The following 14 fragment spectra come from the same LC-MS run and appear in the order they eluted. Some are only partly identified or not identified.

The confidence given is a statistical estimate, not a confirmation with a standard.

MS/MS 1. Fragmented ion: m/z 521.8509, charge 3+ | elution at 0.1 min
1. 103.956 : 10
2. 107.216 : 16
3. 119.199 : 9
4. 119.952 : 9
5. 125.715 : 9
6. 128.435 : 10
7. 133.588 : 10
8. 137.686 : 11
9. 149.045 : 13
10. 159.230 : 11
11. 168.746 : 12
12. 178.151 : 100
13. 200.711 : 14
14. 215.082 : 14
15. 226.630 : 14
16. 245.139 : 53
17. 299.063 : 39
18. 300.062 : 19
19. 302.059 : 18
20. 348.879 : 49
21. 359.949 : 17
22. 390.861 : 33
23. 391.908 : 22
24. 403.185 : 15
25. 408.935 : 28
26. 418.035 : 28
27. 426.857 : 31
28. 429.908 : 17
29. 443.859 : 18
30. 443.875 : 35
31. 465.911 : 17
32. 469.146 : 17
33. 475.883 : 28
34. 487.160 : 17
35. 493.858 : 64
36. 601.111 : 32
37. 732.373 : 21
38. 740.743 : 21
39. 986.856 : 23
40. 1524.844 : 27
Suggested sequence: unidentified

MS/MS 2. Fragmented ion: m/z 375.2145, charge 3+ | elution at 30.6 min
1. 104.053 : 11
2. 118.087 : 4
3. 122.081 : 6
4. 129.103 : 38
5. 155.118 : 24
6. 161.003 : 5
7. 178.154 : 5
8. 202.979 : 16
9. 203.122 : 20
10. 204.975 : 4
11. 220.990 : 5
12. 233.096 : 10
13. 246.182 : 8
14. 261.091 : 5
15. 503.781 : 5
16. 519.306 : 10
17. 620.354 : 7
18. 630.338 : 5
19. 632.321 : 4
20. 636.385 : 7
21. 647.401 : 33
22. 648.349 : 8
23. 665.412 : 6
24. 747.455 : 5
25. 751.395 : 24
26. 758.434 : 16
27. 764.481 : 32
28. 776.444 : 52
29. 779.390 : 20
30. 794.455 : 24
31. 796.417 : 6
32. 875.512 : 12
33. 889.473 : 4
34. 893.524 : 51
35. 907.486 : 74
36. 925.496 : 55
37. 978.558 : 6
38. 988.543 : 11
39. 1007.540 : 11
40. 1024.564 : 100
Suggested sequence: VMEKRSFKV
P(correct): 99%
Other contenders: nothing close
Molecular formula: C50H86N14O13S | Backbone bonds with an ion: 6 of 8 | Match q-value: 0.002 | Taxon: Homo sapiens
Peaks accounted for: 118.09 = y1 | 246.18 = y2 | 636.39 = y5 | 764.48 = y6 | 893.52 = y7 | 1024.56 = y8 | 503.78 = b8^2+ | 747.46 = y6-17 | 875.51 = y7-18 | 1007.54 = y8-17 | 988.54 = b8-18 | 203.12 = a2 | 519.31 = internal KRSF | 104.05 = imm(M)

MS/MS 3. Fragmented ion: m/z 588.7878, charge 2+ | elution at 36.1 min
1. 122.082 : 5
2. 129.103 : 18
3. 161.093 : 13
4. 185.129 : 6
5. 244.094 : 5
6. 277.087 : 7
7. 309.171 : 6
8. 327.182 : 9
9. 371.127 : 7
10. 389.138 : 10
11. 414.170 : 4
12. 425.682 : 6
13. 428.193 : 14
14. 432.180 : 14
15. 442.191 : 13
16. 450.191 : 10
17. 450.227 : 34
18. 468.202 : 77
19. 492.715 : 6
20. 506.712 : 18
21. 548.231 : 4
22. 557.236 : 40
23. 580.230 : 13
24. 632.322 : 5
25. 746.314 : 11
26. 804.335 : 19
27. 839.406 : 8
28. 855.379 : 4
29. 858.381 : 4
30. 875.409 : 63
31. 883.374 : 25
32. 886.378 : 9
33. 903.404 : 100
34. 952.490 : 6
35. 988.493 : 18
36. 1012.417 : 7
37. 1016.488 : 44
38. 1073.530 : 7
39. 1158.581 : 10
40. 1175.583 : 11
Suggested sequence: NEAREM[Oxidation]GVIAA
P(correct): 90%
Other contenders: nothing close
Molecular formula: C47H81N15O18S | Backbone bonds with an ion: 4 of 10 | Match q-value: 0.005 | Taxon: Homo sapiens
Peaks accounted for: 161.09 = y2 | 244.09 = b2 | 804.34 = b7 | 903.40 = b8 | 1016.49 = b9 | 839.41 = b8-64 | 886.38 = b8-17 | 952.49 = b9-64 | 875.41 = a8 | 988.49 = a9

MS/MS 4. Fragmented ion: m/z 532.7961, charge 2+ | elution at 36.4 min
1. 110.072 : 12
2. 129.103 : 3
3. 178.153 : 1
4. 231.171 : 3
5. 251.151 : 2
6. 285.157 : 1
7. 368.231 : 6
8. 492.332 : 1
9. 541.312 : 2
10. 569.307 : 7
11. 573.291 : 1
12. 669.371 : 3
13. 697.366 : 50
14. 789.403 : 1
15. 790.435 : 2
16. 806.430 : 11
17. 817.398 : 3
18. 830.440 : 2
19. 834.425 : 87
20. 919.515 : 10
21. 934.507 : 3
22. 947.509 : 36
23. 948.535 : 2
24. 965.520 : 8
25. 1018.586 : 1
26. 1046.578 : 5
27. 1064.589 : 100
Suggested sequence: RESPVQHLV
P(correct): 90%
Other contenders: RPDSLQHVL (5%)
The evidence is split between these peptides.
Molecular formula: C46H77N15O14 | Backbone bonds with an ion: 4 of 8 | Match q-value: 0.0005 | Taxon: Homo sapiens
Peaks accounted for (first sequence): 231.17 = y2 | 368.23 = y3 | 569.31 = b5 | 285.16 = b5^2+ | 697.37 = b6 | 834.43 = b7 | 947.51 = b8 | 817.40 = b7-17 | 541.31 = a5 | 669.37 = a6 | 806.43 = a7 | 919.52 = a8 | 1064.59 = precursor | 251.15 = internal HL | 110.07 = imm(H)

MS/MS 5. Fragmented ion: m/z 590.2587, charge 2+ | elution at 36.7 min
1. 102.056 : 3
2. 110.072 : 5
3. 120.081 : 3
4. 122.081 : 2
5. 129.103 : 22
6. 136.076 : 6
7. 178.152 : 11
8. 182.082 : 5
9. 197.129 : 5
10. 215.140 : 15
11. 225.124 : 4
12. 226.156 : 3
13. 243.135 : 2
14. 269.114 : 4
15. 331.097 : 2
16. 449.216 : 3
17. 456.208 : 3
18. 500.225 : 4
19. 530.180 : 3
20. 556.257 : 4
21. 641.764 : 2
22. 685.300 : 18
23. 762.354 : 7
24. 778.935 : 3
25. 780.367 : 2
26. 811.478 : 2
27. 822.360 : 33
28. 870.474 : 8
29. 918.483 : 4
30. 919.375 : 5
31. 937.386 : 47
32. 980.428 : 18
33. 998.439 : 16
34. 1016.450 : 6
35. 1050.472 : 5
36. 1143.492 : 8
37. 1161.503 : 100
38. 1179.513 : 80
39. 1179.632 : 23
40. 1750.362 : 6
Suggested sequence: ELDHERMSY
P(correct): 99%
Other contenders: nothing close
Molecular formula: C49H74N14O18S | Backbone bonds with an ion: 8 of 8 | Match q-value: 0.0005
Peaks accounted for: 182.08 = y1 | 269.11 = y2 | 556.26 = y4 | 685.30 = y5 | 822.36 = y6 | 937.39 = y7 | 1050.47 = y8 | 243.14 = b2 | 780.37 = b6 | 456.21 = b7^2+ | 998.44 = b8 | 919.38 = y7-18 | 225.12 = b2-18 | 762.35 = b6-18 | 980.43 = b8-18 | 102.06 = a1 | 215.14 = a2 | 1179.51 = precursor | 110.07 = imm(H) | 136.08 = imm(Y)

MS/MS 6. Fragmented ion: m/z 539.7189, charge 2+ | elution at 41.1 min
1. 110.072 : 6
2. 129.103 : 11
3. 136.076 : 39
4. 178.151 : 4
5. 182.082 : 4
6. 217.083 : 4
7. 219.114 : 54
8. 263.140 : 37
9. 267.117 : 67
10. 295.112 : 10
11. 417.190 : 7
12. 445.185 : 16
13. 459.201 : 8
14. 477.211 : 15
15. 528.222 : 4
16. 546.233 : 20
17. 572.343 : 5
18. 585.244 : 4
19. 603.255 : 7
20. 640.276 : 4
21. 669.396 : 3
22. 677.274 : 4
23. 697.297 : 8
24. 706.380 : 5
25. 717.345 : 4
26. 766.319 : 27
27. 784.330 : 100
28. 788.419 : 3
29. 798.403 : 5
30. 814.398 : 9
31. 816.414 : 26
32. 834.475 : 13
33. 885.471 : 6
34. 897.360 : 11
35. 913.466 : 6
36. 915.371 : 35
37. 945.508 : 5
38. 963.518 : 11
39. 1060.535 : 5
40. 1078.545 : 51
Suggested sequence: YMSGYHTGY
P(correct): 99%
Other contenders: nothing close
Molecular formula: C49H63N11O15S | Backbone bonds with an ion: 6 of 8 | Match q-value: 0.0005 | Taxon: Homo sapiens
Peaks accounted for: 182.08 = y1 | 477.21 = y4 | 640.28 = y5 | 697.30 = y6 | 784.33 = y7 | 915.37 = y8 | 295.11 = b2 | 897.36 = b8 | 459.20 = y4-18 | 766.32 = y7-18 | 267.12 = a2 | 445.19 = internal SGYH | 110.07 = imm(H) | 136.08 = imm(Y)
Likely interfering peptide: DEKTKDVPF/2 at m/z 539.77, with 263.14 = y2 | 706.38 = y6 | 717.35 = b6 | 816.41 = b7 | 834.48 = y7 | 913.47 = b8 | 963.52 = y8

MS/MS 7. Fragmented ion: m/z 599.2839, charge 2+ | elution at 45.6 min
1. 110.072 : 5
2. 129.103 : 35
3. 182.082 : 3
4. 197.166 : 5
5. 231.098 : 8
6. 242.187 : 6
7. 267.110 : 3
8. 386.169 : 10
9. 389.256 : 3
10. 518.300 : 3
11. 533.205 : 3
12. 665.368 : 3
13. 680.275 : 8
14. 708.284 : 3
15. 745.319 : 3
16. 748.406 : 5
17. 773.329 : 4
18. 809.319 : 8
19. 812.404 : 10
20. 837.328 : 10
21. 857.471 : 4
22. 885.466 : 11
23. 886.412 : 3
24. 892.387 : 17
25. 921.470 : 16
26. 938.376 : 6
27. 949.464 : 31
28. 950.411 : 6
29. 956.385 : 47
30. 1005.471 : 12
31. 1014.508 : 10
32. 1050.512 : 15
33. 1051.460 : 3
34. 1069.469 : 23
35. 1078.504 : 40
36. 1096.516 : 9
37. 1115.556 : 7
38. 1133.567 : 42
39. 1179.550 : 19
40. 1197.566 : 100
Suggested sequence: KLFEFM[Oxidation]HET
P(correct): 99%
Other contenders: nothing close
Molecular formula: C55H80N12O16S | Backbone bonds with an ion: 8 of 8 | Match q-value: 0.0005 | Taxon: Homo sapiens
Peaks accounted for: 386.17 = y3 | 533.21 = y4 | 680.28 = y5 | 809.32 = y6 | 956.39 = y7 | 1069.47 = y8 | 242.19 = b2 | 389.26 = b3 | 518.30 = b4 | 665.37 = b5 | 812.40 = b6 | 949.46 = b7 | 1078.50 = b8 | 231.10 = y2-18 | 745.32 = y6-64 | 892.39 = y7-64 | 938.38 = y7-18 | 1005.47 = y8-64 | 1051.46 = y8-18 | 748.41 = b6-64 | 885.47 = b7-64 | 1014.51 = b8-64 | 921.47 = a7 | 1050.51 = a8 | 1197.57 = precursor | 110.07 = imm(H)

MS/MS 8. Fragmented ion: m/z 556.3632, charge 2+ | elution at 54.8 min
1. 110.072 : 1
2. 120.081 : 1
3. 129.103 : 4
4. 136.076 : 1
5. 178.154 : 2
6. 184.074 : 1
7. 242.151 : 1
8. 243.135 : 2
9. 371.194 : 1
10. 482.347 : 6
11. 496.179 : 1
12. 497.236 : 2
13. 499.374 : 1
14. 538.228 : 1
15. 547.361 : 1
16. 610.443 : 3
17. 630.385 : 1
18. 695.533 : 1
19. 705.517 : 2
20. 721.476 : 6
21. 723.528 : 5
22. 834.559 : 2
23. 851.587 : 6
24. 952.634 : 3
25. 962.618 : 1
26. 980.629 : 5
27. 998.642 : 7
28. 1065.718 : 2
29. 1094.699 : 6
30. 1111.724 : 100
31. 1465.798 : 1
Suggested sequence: RLLVKLQEL
P(correct): 99%
Other contenders: nothing close
Molecular formula: C51H94N14O13 | Backbone bonds with an ion: 5 of 8 | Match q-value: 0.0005 | Taxon: Homo sapiens
Peaks accounted for: 630.39 = y5 | 482.35 = b4 | 610.44 = b5 | 723.53 = b6 | 851.59 = b7 | 980.63 = b8 | 243.14 = y2-18 | 371.19 = y3-18 | 705.52 = b6-18 | 834.56 = b7-17 | 962.62 = b8-18 | 695.53 = a6 | 952.63 = a8 | 547.36 = precursor-18^2+ | 1111.72 = precursor

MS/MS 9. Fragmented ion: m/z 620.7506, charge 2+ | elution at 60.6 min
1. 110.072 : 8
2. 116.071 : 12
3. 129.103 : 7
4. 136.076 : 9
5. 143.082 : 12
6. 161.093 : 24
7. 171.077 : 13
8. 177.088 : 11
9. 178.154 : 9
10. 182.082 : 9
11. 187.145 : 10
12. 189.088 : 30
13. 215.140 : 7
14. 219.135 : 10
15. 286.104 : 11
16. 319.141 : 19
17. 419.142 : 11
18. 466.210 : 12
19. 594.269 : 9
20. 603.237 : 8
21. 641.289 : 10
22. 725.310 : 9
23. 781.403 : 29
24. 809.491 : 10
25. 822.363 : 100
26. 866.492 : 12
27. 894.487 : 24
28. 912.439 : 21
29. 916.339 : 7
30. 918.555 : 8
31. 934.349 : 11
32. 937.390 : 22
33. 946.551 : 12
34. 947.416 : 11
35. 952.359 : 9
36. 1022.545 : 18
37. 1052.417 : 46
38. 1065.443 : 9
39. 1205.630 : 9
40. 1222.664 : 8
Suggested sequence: STDDPMQFHY
P(correct): 99%
Other contenders: nothing close
Molecular formula: C54H73N13O19S | Backbone bonds with an ion: 8 of 9 | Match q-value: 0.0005 | Taxon: Homo sapiens
Peaks accounted for: 182.08 = y1 | 319.14 = y2 | 466.21 = y3 | 594.27 = y4 | 725.31 = y5 | 822.36 = y6 | 937.39 = y7 | 1052.42 = y8 | 189.09 = b2 | 419.14 = b4 | 171.08 = b2-18 | 286.10 = b3-18 | 161.09 = a2 | 641.29 = internal PMQFH | 110.07 = imm(H) | 136.08 = imm(Y)

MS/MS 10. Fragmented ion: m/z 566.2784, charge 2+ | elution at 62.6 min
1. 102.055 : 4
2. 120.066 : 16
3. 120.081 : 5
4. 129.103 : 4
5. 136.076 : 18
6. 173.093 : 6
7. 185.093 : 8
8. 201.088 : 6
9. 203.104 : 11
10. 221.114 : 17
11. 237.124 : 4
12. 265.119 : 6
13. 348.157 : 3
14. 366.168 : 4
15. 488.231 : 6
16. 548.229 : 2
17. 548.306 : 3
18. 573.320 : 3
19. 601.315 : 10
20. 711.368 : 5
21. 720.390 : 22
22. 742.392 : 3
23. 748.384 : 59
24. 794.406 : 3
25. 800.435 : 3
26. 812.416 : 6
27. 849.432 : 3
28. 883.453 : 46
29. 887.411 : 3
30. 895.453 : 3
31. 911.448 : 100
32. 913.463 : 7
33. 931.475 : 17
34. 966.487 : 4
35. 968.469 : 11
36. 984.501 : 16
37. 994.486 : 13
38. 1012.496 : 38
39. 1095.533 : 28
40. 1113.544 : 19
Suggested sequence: AEMRLFYTT
P(correct): 99%
Other contenders: nothing close
Molecular formula: C51H78N12O15S | Backbone bonds with an ion: 7 of 8 | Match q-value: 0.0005 | Taxon: Homo sapiens
Peaks accounted for: 120.07 = y1 | 221.11 = y2 | 800.44 = y6 | 931.48 = y7 | 201.09 = b2 | 488.23 = b4 | 601.32 = b5 | 748.38 = b6 | 911.45 = b7 | 1012.50 = b8 | 102.06 = y1-18 | 203.10 = y2-18 | 366.17 = y3-18 | 913.46 = y7-18 | 994.49 = b8-18 | 173.09 = a2 | 573.32 = a5 | 720.39 = a6 | 883.45 = a7 | 984.50 = a8 | 237.12 = internal YT-28 | 265.12 = internal YT | 548.31 = internal MRLF | 120.08 = imm(F) | 136.08 = imm(Y)

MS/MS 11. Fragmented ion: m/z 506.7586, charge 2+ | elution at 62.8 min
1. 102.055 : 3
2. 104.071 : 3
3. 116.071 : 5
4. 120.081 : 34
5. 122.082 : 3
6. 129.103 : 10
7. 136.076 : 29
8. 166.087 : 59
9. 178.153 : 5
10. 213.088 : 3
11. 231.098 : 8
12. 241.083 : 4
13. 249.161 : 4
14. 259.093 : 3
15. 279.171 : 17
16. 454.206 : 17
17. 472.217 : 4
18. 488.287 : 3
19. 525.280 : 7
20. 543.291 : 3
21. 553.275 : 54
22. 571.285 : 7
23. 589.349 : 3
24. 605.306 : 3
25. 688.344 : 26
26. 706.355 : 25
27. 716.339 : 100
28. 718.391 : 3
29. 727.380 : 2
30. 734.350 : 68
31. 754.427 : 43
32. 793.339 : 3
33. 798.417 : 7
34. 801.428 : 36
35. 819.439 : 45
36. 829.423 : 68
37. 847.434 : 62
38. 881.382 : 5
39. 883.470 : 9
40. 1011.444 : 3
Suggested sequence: EEGRVYLF
P(correct): 99%
Other contenders: nothing close
Molecular formula: C47H69N11O14 | Backbone bonds with an ion: 6 of 7 | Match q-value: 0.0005 | Taxon: Homo sapiens
Peaks accounted for: 166.09 = y1 | 279.17 = y2 | 754.43 = y6 | 883.47 = y7 | 259.09 = b2 | 472.22 = b4 | 571.29 = b5 | 734.35 = b6 | 847.43 = b7 | 241.08 = b2-18 | 454.21 = b4-18 | 553.28 = b5-18 | 716.34 = b6-18 | 829.42 = b7-18 | 102.06 = a1 | 231.10 = a2 | 543.29 = a5 | 706.36 = a6 | 819.44 = a7 | 120.08 = imm(F) | 136.08 = imm(Y)

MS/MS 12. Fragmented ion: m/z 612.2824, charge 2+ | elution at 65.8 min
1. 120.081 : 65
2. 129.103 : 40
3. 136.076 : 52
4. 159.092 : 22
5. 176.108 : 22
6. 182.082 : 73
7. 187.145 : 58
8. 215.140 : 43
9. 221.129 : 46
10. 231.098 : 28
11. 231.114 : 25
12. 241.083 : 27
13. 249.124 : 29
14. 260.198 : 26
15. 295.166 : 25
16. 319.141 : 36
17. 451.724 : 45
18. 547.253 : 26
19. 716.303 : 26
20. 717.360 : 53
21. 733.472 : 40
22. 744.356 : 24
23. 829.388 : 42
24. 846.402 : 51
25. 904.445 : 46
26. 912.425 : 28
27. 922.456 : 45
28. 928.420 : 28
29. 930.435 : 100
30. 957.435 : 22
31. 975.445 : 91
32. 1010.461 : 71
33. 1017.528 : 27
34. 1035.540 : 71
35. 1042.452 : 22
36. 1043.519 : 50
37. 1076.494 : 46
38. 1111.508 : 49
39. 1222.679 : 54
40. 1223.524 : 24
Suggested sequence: FTEEGLDLHY
P(correct): 99%
Other contenders: nothing close
Molecular formula: C56H78N12O19 | Backbone bonds with an ion: 7 of 9 | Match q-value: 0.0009 | Taxon: Homo sapiens
Peaks accounted for: 182.08 = y1 | 319.14 = y2 | 547.25 = y4 | 717.36 = y6 | 846.40 = y7 | 975.45 = y8 | 1076.49 = y9 | 249.12 = b2 | 957.44 = y8-18 | 231.11 = b2-18 | 221.13 = a2 | 120.08 = imm(F) | 136.08 = imm(Y)
Likely interfering peptide: LTDDGNKWLY/2 at m/z 612.80, with 215.14 = b2 | 295.17 = y2 | 744.36 = b7 | 930.44 = b8 | 1010.46 = y8 | 1043.52 = b9 | 1111.51 = y9

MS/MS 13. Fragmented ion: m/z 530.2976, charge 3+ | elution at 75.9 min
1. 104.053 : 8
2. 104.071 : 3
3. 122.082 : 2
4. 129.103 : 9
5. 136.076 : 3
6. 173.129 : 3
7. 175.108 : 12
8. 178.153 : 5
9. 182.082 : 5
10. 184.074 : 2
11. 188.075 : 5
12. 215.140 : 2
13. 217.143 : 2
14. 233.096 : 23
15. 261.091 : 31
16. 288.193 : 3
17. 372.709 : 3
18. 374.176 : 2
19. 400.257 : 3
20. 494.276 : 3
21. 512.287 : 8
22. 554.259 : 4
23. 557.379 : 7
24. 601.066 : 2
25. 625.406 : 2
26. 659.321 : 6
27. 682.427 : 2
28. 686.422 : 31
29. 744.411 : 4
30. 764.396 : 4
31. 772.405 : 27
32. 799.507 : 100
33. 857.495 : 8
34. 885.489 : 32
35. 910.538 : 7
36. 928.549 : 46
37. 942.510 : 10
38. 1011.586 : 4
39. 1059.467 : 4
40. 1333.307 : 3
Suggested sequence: no confident match

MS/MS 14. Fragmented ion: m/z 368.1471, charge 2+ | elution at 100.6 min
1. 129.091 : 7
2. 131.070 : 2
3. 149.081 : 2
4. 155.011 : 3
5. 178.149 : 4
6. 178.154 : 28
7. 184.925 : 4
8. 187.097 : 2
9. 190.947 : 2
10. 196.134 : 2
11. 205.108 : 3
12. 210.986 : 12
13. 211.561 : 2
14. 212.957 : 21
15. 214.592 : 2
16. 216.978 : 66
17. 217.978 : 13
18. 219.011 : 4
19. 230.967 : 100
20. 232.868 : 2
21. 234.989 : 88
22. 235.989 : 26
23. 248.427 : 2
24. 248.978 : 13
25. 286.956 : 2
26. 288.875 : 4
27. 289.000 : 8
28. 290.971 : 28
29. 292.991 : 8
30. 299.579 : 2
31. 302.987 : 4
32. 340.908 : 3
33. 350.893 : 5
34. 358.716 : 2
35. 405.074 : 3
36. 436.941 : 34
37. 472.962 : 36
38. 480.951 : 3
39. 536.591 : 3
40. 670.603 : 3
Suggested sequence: unknown

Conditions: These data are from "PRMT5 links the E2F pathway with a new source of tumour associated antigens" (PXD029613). The sample material stems from Homo sapiens. No protease step here; the peptides were measured undigested. Tandem mass spectra were obtained on Orbitrap Fusion Lumos.